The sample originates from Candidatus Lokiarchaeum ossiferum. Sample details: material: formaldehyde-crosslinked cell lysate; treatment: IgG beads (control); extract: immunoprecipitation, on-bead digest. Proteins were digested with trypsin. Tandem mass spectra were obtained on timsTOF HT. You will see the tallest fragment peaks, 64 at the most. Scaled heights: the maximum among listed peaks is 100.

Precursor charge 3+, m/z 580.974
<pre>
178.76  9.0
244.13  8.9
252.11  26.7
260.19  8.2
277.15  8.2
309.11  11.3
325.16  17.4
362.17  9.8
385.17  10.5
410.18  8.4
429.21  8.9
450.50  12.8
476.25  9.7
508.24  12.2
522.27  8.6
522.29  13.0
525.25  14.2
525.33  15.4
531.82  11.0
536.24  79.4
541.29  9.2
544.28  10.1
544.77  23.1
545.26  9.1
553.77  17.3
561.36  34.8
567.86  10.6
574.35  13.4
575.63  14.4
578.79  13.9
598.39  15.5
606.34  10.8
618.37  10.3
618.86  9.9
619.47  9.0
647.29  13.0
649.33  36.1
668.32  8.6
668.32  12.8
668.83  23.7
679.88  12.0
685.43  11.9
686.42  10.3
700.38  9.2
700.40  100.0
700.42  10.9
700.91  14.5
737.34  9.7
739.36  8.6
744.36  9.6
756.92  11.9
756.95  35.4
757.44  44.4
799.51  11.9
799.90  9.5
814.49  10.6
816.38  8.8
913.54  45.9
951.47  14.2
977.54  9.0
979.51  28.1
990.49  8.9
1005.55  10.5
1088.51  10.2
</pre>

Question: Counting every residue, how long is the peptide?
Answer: 14 amino acid residues.

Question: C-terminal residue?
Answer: Lysine [K].

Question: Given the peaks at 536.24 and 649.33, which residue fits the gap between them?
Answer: Gap 113.09: leucine or isoleucine (L/I), residue mass 113.08.

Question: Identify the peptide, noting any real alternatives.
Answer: HNFHILENTIDFIK (99%)

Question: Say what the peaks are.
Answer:
y2: 260.19
y4: 522.29
y8: 979.51
b2: 252.11
b4: 536.24
b5: 649.33
b5++: 325.16
b9++: 553.77
b9-H2O: 1088.51
b9-H2O++: 544.77
b9-NH3++: 545.26

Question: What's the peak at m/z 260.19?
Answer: The signal at m/z 260.19 corresponds to y2, namely the last 2 residues (IK), charge 1+.